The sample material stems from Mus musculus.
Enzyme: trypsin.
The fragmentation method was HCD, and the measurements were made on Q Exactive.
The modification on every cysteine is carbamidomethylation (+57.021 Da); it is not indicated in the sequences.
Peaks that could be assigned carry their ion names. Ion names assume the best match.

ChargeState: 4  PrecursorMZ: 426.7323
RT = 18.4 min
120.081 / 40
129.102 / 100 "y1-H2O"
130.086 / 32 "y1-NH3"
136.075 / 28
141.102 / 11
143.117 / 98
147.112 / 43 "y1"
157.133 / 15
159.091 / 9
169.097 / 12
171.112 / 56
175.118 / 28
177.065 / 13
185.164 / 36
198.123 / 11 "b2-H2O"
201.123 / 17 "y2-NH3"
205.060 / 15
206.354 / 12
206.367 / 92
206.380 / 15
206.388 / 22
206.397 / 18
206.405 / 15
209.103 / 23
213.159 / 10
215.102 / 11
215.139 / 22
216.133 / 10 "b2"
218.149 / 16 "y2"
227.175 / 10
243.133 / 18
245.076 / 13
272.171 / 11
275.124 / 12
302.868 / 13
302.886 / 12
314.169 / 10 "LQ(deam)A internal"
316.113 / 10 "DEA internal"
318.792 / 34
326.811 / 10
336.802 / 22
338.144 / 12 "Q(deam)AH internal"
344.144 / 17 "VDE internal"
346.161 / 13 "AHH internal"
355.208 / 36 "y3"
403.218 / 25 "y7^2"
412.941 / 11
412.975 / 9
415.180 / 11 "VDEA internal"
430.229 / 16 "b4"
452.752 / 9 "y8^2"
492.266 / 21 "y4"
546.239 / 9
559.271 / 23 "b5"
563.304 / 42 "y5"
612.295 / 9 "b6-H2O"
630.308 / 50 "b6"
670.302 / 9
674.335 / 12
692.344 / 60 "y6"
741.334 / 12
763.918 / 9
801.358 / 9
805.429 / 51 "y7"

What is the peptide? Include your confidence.
* SKVDEAVAVLQ(deam)AHHAK 99%

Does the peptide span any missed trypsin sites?
After K2; 1 in total.

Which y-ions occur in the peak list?
y1, y2, y3, y4, y5, y6, y7 and y8.

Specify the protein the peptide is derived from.
Polyadenylate-binding protein (Pabpc4, Q6PHQ9), residues 630 to 645.